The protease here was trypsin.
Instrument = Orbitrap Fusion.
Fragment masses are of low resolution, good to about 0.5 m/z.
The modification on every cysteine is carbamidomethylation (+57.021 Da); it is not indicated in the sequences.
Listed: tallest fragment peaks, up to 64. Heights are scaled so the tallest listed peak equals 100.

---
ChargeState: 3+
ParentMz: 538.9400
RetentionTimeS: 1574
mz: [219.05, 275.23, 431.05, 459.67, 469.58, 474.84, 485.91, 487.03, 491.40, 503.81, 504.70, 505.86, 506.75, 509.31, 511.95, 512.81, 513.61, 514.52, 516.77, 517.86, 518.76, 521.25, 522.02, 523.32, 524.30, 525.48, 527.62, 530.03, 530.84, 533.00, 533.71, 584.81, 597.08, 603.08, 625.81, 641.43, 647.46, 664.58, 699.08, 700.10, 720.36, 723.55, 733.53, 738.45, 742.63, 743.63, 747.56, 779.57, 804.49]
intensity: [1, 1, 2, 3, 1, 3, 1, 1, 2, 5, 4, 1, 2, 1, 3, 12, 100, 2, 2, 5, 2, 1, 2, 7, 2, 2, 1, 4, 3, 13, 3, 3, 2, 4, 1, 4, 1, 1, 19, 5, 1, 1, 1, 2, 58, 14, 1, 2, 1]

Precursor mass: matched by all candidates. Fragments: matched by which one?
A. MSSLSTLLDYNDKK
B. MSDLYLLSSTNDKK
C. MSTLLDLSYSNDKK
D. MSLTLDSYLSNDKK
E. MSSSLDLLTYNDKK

Answer: B (MSDLYLLSSTNDKK).

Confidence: 99%
Fragment matches: 533.00 precursor-H2O+++ | 584.81 y10++ | 641.43 y11++ | 699.08 y12++ | 742.63 y13++